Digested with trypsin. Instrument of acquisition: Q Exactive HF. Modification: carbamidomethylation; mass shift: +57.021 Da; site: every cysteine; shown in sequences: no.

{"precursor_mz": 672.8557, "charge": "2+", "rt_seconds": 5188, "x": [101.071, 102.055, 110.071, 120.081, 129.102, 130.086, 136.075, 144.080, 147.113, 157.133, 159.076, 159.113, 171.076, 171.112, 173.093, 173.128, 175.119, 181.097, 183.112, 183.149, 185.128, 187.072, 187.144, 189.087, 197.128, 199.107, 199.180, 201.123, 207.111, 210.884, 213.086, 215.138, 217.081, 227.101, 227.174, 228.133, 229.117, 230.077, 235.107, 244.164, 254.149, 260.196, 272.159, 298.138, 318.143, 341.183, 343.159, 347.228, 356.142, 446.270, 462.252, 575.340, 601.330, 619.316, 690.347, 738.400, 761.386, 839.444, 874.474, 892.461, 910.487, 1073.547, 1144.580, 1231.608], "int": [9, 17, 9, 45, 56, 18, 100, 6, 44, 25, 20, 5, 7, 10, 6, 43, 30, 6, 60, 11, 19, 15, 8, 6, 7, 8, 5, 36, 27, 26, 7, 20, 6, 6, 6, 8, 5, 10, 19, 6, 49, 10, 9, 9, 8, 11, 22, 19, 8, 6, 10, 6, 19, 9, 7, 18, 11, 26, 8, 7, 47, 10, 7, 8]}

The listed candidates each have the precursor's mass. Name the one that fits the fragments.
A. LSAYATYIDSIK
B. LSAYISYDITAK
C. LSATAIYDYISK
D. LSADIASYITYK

The peptide is LSAYATYIDSIK (A).

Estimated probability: 99%
Identified fragments:
147.113 y1
260.196 y2
347.228 y3
462.252 y4
575.340 y5
738.400 y6
839.444 y7
910.487 y8
1073.547 y9
1144.580 y10
1231.608 y11
201.123 b2
272.159 b3
129.102 y1-H2O
130.086 y1-NH3
892.461 y8-H2O
183.112 b2-H2O
254.149 b3-H2O
173.128 a2
244.164 a3
159.076 int(SA)
173.093 int(AT)
207.111 int(AY-CO)
229.117 int(ID)
235.107 int(AY)
136.075 imm Y